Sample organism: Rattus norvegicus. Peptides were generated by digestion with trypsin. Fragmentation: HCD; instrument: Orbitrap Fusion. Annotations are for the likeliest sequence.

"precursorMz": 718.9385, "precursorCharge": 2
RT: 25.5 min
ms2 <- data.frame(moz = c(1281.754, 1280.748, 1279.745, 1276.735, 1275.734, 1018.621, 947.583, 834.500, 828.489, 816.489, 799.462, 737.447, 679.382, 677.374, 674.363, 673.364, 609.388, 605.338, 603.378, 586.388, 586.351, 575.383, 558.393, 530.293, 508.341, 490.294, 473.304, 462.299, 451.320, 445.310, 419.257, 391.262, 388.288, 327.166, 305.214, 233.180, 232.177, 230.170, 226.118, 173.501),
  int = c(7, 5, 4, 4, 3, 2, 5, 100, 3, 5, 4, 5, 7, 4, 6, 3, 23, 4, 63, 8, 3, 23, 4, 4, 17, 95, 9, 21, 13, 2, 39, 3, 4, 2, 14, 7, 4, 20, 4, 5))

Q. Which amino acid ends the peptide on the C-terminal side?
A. K, lysine.

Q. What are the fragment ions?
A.
mz,ion
834.50,y5
490.29,b2
603.38,b3
419.26,b1
609.39,y3
575.38,a3
462.30,a2
508.34,y2
305.21,whole tag
451.32,y1
947.58,y6
737.45,y4
816.49,y5-H2O
226.12,internal PQ
391.26,a1
828.49,b5
586.35,b3-NH3
327.17,internal PQT
1018.62,y7

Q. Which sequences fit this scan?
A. [TMTpro]-NAIPQTGK[TMTpro], 99%